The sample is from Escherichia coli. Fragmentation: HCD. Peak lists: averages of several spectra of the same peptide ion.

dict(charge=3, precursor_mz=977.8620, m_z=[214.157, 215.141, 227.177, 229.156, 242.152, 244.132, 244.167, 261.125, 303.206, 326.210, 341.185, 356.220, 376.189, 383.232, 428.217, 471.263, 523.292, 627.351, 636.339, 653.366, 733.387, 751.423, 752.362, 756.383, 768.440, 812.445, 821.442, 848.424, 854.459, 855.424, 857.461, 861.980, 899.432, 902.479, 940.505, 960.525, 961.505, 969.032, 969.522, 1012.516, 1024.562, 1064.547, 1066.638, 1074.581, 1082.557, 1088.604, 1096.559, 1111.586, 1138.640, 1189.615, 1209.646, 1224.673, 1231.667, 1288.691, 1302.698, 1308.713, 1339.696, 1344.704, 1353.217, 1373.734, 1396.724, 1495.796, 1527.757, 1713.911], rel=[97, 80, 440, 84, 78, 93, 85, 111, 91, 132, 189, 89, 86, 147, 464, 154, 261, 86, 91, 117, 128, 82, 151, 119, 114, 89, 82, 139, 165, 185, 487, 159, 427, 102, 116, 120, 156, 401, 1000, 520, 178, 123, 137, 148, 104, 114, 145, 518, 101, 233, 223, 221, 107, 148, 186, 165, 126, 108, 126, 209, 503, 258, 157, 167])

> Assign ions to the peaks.
303.21: y3 +GVK
523.29: y5 +GY
752.36: y7 +ND
899.43: y8 +F
1012.52: y9 +I
1111.59: y10 +V
1224.67: y11 +I
1339.70: y12 +D
1396.72: y13 +G
1495.80: y14 +V
812.45: y15^2+ +K
861.98: y16^2+ +V
1024.56: y19^2+ +PLD
1088.60: y20^2+ +K
1288.69: y24^2+
1353.22: y25^2+ +E
902.48: y25^3+
227.18: b2 +IL
356.22: b3 +E
756.38: b7
1209.65: b11
1308.71: b12 +V
768.44: b14^2+ +KV
854.46: b16^2+ +GD
229.16: y2-17
1344.70: y25-17^2+
1138.64: b21-18^2+

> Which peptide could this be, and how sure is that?
ILEN(deam)GEVKPLDVKVGDIVIFNDGYGVK (99%)